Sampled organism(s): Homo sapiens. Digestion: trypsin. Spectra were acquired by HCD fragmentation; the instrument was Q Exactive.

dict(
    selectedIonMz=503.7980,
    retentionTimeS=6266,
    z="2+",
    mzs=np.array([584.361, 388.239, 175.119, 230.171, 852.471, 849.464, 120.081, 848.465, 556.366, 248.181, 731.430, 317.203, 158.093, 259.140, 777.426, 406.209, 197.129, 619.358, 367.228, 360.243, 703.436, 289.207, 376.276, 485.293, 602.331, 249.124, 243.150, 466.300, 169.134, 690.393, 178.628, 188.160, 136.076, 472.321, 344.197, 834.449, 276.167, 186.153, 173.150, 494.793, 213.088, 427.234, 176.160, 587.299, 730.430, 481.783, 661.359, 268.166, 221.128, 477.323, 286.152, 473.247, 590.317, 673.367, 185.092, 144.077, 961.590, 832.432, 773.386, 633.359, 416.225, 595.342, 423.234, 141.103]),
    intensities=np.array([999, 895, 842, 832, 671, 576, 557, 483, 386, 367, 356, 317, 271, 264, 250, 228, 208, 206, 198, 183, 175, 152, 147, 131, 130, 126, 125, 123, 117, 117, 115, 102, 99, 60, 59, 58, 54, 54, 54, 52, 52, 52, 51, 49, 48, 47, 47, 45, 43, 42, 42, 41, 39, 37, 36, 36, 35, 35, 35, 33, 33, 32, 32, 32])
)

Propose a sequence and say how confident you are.
1. [TMT6plex]-SAPVFTR (confidence 99%)

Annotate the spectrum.
175.119 -> y1+ | 276.167 -> y2+ | 423.234 -> y3+ | 619.358 -> y5+ | 690.393 -> y6+ | 317.203 -> b1+ | 388.239 -> b2+ | 485.293 -> b3+ | 584.361 -> b4+ | 731.430 -> b5+ | 158.093 -> y1-NH3+ | 259.140 -> y2-NH3+ | 406.209 -> y3-NH3+ | 602.331 -> y5-NH3+ | 673.367 -> y6-NH3+ | 289.207 -> a1+ | 360.243 -> a2+ | 556.366 -> a4+ | 703.436 -> a5+ | 494.793 -> p-H2O++ | 169.134 -> internal-PV-CO | 197.129 -> internal-PV | 221.128 -> internal-FT-CO | 249.124 -> internal-FT | 268.166 -> internal-APV | 344.197 -> internal-PVF | 120.081 -> immonium F | 230.171 -> whole tag

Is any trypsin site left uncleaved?
No missed cleavages.

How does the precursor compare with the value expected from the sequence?
Calculation gives m/z 503.7978, hence an error of +0.4 ppm.

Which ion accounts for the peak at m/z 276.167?
The m/z 276.167 peak is y2+, meaning the last 2 residues (TR), charge 1+.